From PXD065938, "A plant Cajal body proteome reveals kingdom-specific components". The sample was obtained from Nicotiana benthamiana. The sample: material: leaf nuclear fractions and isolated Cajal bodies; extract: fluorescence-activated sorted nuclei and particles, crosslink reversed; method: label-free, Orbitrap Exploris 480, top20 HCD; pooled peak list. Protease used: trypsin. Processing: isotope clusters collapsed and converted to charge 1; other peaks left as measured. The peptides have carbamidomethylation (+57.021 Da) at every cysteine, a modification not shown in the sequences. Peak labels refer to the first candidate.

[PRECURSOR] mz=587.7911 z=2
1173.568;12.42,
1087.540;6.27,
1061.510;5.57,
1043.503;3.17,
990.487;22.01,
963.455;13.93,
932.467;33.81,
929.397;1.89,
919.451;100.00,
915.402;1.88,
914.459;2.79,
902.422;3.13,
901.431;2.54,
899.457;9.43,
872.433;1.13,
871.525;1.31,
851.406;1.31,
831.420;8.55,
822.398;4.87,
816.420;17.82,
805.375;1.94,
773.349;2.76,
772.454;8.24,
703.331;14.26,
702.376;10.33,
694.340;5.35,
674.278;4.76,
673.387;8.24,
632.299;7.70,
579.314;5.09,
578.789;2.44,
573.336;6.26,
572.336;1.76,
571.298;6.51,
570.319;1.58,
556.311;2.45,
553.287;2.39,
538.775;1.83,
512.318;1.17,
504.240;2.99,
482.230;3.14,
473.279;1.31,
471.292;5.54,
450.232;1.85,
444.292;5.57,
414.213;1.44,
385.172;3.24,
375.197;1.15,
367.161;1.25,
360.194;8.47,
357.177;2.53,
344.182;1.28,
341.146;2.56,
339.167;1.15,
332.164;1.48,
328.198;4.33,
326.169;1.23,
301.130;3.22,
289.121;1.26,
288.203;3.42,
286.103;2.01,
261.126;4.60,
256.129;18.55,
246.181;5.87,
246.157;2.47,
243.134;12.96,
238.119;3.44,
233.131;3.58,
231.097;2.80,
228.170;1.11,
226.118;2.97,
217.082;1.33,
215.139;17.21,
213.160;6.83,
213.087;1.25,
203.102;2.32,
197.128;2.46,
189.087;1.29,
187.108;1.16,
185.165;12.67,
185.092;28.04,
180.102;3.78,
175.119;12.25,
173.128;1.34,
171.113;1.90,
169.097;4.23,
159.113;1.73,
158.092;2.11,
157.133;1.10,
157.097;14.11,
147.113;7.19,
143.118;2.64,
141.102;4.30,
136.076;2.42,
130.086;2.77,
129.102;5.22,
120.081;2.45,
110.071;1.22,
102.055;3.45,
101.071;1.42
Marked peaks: 147.11 y1; 246.18 y2; 579.31 y5; 694.34 y6; 822.40 y7; 919.45 y8; 990.49 y9; 1087.54 y10; 185.09 b2; 256.13 b3; 929.40 b9; 129.10 y1-H2O; 130.09 y1-NH3; 228.17 y2-H2O; 805.38 y7-NH3; 902.42 y8-NH3; 238.12 b3-H2O; 157.10 a2; 578.79 prec-H2O++; 341.15 PQD internal; 674.28 PQDGFE internal; 101.07 immonium Q; 102.06 immonium E; 120.08 immonium F
Top candidate: SPAPQDGFEVK
Reliability: 99%
Modified residues: none | Calculated mass: 1173.5666 Da | Precursor error: +0.9 ppm | Intensity explained: 41% | Cleavages seen: 8 of 10 | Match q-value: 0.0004 | Residues the ladder does not order: G7-E9